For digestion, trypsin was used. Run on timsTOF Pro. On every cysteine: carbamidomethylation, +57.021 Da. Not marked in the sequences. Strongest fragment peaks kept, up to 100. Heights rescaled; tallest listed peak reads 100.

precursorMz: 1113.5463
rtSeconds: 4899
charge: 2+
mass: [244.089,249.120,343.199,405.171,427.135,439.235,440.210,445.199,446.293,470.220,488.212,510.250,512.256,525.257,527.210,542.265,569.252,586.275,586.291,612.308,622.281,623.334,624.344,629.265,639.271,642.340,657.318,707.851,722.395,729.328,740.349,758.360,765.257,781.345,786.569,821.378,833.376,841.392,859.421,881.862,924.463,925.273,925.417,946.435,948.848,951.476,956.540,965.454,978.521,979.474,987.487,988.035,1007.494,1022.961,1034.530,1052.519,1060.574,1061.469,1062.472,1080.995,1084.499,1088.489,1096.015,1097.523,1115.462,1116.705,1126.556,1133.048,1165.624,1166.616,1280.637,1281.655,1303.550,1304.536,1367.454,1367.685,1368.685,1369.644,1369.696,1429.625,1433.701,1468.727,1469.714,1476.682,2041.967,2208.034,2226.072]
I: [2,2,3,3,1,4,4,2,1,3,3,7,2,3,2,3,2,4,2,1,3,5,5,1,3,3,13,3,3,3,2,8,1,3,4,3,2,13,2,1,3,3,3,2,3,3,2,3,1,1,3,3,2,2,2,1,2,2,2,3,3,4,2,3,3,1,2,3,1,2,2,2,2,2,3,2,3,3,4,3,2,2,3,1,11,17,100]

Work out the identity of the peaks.
343.199 is b4, 439.235 is b5-H2O, 440.210 is b5-NH3, 488.212 is int DLQM, 510.250 is y4, 569.252 is b6-NH3, 586.291 is b6, 623.334 is y5, 657.318 is b7, 722.395 is y6, 740.349 is b8-H2O, 758.360 is b8, 841.392 is b9-H2O, 859.421 is b9, 924.463 is y8, 946.435 is b10, 1034.530 is y9-H2O, 1052.519 is y9, 1061.469 is b11, 1165.624 is y10, 1280.637 is y11, 1367.685 is y12, 1368.685 is y12 M+1, 1369.696 is y12 M+2, 1468.727 is y13, 2041.967 is y19, 2226.072 is parent

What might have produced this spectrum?
AIASNEATTSDLQMAVLSFEK (prob. 0.99)

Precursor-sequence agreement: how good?
m/z calculated: 1113.5516. Resulting error: -4.7 ppm.